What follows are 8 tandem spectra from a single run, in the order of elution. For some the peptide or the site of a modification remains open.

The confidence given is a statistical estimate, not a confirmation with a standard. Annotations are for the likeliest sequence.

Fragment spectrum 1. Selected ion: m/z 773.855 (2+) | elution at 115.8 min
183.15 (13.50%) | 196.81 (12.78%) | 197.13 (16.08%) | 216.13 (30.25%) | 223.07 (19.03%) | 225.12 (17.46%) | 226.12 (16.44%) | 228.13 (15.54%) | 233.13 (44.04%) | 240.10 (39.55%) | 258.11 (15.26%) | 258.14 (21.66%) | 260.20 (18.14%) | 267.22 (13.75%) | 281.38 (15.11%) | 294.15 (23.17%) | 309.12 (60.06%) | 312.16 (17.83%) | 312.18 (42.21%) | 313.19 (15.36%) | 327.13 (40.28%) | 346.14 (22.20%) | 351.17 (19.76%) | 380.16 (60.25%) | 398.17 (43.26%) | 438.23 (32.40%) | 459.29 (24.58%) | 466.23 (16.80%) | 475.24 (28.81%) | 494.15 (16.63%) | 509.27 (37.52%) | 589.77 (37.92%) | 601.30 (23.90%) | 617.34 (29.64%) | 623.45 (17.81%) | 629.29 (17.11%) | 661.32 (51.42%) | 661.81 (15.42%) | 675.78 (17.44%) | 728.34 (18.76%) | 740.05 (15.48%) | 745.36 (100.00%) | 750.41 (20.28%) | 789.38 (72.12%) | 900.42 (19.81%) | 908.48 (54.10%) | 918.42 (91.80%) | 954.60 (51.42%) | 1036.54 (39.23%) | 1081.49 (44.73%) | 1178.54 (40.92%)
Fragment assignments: 312.18: y(2) +HR | 475.24: y(3) +Y | 661.32: y(4) +W | 789.38: y(5) +Q | 918.42: y(6) +E | 1081.49: y(7) +Y | 1178.54: y(8) +P | 589.77: y(8)++ | 225.12: b(2) +[Gln->pyro-Glu]-QL | 312.16: b(3) +S | 466.23: b(5) +GP | 629.29: b(6) +Y | 900.42: y(6)-H2O | 294.15: b(3)-H2O | 351.17: b(4)-H2O | 197.13: a(2) | 438.23: a(5) | 601.30: a(6) | 258.14: LSG internal
Best match: [Gln->pyro-Glu]-QLSGPYEQWYHR
P(correct): 99%
Elemental formula: C72H95N19O20
Organism: Chlorobaculum tepidum

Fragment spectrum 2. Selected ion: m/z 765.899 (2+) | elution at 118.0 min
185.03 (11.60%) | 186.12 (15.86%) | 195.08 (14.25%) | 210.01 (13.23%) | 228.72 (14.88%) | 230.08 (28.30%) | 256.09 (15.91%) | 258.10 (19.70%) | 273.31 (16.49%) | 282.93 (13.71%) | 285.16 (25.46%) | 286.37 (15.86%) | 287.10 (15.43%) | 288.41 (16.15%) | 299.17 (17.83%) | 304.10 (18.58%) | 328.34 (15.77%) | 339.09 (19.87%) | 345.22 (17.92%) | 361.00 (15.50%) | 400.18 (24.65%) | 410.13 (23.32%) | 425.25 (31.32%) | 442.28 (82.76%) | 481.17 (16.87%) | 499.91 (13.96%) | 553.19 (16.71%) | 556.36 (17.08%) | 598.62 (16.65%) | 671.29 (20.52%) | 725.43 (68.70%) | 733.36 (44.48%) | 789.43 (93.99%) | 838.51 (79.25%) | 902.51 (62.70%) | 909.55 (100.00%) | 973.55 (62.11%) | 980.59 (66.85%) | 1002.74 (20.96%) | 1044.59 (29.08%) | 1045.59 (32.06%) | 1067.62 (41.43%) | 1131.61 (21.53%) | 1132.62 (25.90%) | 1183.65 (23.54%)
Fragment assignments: 345.22: y(3) +GIR | 442.28: y(4) +P | 789.43: y(7) +SM[Oxidation]L | 902.51: y(8) +L | 973.55: y(9) +A | 1044.59: y(10) +A | 1131.61: y(11) +S | 285.16: b(3) +LGN | 400.18: b(4) +D | 425.25: y(4)-NH3 | 725.43: y(7)-CH4SO | 838.51: y(8)-CH4SO | 909.55: y(9)-CH4SO | 980.59: y(10)-CH4SO | 1067.62: y(11)-CH4SO | 287.10: GND internal | 1045.59: y(10) isotope | 1132.62: y(11) isotope
Best match: LGNDSAALSM[Oxidation]LPGIR
P(correct): 99%
Elemental formula: C64H111N19O22S
Organism: Chlorobaculum tepidum

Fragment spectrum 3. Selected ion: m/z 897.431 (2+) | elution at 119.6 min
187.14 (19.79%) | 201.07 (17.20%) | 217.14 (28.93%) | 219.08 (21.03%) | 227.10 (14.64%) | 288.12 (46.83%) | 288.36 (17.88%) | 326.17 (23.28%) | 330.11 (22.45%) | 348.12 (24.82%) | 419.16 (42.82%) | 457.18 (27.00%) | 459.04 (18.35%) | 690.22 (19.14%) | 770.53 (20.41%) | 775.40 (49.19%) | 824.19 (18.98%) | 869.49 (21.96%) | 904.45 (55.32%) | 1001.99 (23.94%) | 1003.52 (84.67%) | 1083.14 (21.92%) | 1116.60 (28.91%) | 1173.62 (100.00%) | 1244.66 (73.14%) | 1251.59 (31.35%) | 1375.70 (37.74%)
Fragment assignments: 775.40: y(7) | 904.45: y(8) +E | 1003.52: y(9) +V | 1116.60: y(10) +L | 1173.62: y(11) +G | 1244.66: y(12) +A | 1375.70: y(13) +M | 219.08: b(2) +MS | 348.12: b(3) +E | 419.16: b(4) +A | 201.07: b(2)-H2O | 330.11: b(3)-H2O | 288.12: SEA internal
Best match: MSEAMAGLVETSNNLAR
P(correct): 99%
Elemental formula: C72H124N22O27S2
Organism: Chlorobaculum tepidum

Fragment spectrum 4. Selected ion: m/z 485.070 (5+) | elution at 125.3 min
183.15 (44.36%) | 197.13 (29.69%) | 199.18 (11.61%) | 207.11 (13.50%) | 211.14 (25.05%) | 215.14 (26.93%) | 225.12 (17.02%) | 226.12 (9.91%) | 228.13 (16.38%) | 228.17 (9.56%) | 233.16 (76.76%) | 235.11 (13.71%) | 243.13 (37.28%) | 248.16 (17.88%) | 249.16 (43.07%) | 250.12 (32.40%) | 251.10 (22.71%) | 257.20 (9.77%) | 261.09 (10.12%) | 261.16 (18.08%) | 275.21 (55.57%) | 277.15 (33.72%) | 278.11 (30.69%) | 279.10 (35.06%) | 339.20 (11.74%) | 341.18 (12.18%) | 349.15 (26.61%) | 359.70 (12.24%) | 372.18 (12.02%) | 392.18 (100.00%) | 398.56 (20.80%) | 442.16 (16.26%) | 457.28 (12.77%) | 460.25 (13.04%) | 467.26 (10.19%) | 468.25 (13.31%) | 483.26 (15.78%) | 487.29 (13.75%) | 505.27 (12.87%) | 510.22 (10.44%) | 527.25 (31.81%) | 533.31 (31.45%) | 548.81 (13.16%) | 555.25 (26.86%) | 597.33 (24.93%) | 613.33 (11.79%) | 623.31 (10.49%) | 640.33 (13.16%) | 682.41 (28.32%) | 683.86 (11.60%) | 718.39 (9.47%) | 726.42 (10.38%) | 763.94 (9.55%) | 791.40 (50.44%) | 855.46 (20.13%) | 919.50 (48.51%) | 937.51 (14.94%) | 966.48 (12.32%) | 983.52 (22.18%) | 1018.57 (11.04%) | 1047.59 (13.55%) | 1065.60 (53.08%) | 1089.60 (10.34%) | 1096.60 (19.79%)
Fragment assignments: 275.21: y(2) +KK | 487.29: y(4) +PD | 1065.60: y(9) | 533.31: y(9)++ | 682.41: y(12)++ +AVK | 763.94: y(13)++ +Y | 277.15: b(2) +LY | 392.18: b(3) +D | 555.25: b(4) +Y | 257.20: y(2)-H2O | 1047.59: y(9)-H2O | 718.39: b(12)-H2O++ | 249.16: a(2) | 527.25: a(4) | 341.18: PDK internal | 349.15: NYA internal | 442.16: YDY internal | 505.27: DYLI internal
Best match: LYDYLINYAVKPERPVPDKK
P(correct): 90%
Elemental formula: C114H177N27O31
Organism: Chlorobaculum tepidum
Probably co-isolated: FLPLQEIHVETK, charge 3, m/z 485.27; its peaks: 248.16: y(2) | 261.16: b(2) | 613.33: y(5) | 726.42: y(6) | 855.46: y(7) | 983.52: y(8) | 1096.60: y(9)

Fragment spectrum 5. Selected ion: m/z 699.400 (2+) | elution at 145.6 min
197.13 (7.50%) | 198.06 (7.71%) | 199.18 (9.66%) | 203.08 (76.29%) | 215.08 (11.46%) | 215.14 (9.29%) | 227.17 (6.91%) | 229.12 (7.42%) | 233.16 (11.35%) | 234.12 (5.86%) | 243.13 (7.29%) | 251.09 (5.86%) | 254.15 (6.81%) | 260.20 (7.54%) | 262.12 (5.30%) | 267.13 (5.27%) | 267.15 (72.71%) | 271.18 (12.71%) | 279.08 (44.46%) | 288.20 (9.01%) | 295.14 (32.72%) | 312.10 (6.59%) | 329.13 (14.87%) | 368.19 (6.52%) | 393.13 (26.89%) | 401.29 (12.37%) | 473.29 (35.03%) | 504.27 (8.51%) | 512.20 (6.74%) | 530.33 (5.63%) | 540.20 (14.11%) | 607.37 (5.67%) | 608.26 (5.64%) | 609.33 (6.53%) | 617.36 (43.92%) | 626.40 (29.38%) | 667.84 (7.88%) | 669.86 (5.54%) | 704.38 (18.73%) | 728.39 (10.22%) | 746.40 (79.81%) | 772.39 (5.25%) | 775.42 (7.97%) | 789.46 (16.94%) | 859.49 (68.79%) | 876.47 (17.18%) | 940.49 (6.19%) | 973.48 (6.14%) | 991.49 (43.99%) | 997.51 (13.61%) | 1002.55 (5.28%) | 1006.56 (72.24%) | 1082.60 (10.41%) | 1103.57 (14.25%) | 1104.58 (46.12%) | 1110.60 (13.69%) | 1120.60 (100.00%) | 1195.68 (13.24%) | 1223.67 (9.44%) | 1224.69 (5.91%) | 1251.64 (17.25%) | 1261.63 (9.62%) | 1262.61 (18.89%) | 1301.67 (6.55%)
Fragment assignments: 288.20: y(2) +LR | 401.29: y(3) +L | 626.40: y(6) +PAG | 789.46: y(7) +Y | 473.29: y(8)++ +R | 609.33: b(5) | 772.39: b(6) +Y | 940.49: b(8) +PA | 997.51: b(9) +G | 1110.60: b(10) +L | 1223.67: b(11) +L | 271.18: y(2)-NH3 | 197.13: a(2) | 1082.60: a(10) | 1195.68: a(11)
Best match: [Gln->pyro-Glu]-QLLDRYPAGLLR
P(correct): 90%
Elemental formula: C64H104N18O17
Organism: Chlorobaculum tepidum
Probably co-isolated: FFIDTASLDEIK, charge 2, m/z 699.86; its peaks: 260.20: y(2) | 295.14: b(2) | 504.27: y(4) | 704.38: y(6) | 775.42: y(7) | 876.47: y(8) | 991.49: y(9) | 1104.58: y(10) | 1251.64: y(11)

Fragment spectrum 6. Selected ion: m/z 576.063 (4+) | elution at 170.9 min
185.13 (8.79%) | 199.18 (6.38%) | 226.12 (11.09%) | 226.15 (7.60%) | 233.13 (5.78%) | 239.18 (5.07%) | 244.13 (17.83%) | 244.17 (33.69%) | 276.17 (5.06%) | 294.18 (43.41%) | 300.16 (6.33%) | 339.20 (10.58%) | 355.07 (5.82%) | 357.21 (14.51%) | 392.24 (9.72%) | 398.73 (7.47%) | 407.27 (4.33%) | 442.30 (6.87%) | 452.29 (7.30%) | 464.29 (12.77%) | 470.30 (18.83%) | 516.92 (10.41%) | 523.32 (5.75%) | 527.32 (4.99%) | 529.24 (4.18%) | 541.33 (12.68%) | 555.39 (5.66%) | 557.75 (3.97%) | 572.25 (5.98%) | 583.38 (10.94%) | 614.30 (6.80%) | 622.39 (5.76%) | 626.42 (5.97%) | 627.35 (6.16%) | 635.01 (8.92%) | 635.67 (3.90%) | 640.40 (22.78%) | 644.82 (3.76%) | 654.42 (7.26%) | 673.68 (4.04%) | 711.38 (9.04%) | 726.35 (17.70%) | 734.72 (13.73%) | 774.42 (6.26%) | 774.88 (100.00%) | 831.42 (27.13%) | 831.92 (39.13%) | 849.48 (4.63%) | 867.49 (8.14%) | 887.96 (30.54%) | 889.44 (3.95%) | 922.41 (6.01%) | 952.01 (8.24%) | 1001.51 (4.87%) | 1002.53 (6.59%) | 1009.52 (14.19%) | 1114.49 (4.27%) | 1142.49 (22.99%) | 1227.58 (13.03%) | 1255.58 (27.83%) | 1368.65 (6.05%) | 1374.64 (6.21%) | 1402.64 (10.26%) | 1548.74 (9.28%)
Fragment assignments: 294.18: y(2) +FK | 407.27: y(3) +L | 464.29: y(4) +G | 627.35: y(5) +Y | 774.42: y(6) +F | 889.44: y(7) +D | 644.82: y(10)++ +QRD | 726.35: y(11)++ +Y | 1548.74: y(12) +P | 774.88: y(12)++ | 516.92: y(12)+++ | 831.42: y(13)++ +L | 887.96: y(14)++ +L | 952.01: y(15)++ +K | 635.01: y(15)+++ | 1009.52: y(16)++ +D | 734.72: y(18)+++ +AL | 527.32: b(5) | 640.40: b(6) +L | 276.17: y(2)-H2O | 622.39: b(6)-H2O | 185.13: AL internal | 244.13: DK internal | 300.16: ALD internal | 357.21: LDK internal | 470.30: LDKL internal | 831.92: y(13)++ isotope
Best match: VALDKLLPYQRDDFYGLFK
P(correct): 99%
Elemental formula: C110H165N25O29
Organism: Chlorobaculum tepidum

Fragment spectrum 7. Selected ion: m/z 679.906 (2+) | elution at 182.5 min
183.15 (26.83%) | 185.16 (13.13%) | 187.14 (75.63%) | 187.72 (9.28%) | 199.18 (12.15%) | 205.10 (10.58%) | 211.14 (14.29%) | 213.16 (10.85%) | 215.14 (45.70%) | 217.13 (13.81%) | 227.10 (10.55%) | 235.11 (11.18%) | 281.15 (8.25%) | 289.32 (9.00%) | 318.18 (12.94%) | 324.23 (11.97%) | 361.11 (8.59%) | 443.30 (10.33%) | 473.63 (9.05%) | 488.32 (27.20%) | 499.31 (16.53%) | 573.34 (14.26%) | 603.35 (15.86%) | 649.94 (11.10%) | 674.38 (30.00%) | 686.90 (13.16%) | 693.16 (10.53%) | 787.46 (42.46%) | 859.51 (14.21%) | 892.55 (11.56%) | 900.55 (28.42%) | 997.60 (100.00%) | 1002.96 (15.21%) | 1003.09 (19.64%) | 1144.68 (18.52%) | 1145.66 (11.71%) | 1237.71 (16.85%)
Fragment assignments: 488.32: y(4) | 603.35: y(5) +D | 674.38: y(6) +A | 787.46: y(7) +L | 900.55: y(8) +L | 997.60: y(9) +P | 499.31: y(9)++ | 1144.68: y(10) +F | 215.14: b(2) +TL | 187.14: a(2) | 183.15: PL-CO internal | 211.14: PL internal | 324.23: PLL internal
Best match: TLFPLLADSILR
P(correct): 99%
Elemental formula: C64H107N15O17
Organism: Chlorobaculum tepidum

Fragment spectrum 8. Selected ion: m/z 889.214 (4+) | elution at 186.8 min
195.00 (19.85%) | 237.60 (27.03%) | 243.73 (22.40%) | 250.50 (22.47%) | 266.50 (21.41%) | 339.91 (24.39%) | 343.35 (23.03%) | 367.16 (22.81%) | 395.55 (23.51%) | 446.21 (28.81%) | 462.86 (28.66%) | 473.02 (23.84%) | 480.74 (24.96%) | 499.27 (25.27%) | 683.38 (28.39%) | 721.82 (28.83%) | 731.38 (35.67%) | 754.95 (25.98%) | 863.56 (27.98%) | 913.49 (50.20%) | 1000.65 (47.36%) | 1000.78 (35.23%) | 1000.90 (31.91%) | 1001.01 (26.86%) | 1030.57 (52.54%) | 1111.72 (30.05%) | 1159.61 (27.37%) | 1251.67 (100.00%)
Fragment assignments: 499.27: y(4) | 683.38: y(6) +AL | 1251.67: y(12) | 731.38: b(7) | 1030.57: b(10) +SIV | 1159.61: b(11) +E | 913.49: b(9)-H2O | 446.21: LQM[Oxidation]G internal
Best match: [Gln->pyro-Glu]-QIGQHIASIVEDGATLQM[Oxidation]GIGAIPDATLAALTNHK
P(correct): 60%
Other possibilities: another sequence or form 40%

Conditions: Source species: Chlorobaculum tepidum TLS. Sample conditions: material: whole cell lysate; time: 40 hours post incubation. Enzyme: trypsin. Precursors were fragmented using HCD.